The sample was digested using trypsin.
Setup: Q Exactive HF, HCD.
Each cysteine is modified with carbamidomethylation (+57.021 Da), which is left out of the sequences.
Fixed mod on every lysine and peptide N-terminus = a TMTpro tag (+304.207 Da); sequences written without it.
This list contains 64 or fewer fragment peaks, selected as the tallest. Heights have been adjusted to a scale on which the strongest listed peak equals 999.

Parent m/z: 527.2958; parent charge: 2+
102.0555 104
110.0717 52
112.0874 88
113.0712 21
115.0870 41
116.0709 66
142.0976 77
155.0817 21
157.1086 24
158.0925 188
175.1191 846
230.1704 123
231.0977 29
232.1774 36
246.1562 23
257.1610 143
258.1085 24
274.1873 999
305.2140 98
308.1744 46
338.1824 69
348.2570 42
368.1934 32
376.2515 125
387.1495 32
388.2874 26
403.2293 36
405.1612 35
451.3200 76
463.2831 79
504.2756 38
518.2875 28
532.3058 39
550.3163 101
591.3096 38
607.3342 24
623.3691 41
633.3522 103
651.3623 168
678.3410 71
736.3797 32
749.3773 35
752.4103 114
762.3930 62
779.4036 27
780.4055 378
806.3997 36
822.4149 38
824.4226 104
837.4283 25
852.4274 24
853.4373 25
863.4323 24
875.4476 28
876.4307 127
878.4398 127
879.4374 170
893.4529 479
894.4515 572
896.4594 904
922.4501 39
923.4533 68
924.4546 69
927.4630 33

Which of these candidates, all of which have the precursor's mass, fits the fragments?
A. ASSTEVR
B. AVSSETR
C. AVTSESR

Answer: A
Ion matches (b and y): 11 for A, 3 for B and 3 for C.

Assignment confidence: confident
Annotated peaks:
  102.0555 imm E
  112.0874 imm R-NH3
  157.1086 y1-H2O
  158.0925 y1-NH3
  175.1191 y1
  231.0977 int TE
  257.1610 y2-NH3
  274.1873 y2
  305.2140 whole tag
  348.2570 a1
  376.2515 b1
  403.2293 y3
  405.1612 int SSTE
  463.2831 b2
  504.2756 y4
  518.2875 parent-H2O 2+
  532.3058 b3-H2O
  550.3163 b3
  591.3096 y5
  623.3691 a4
  633.3522 b4-H2O
  651.3623 b4
  678.3410 y6
  752.4103 a5
  762.3930 b5-H2O
  780.4055 b5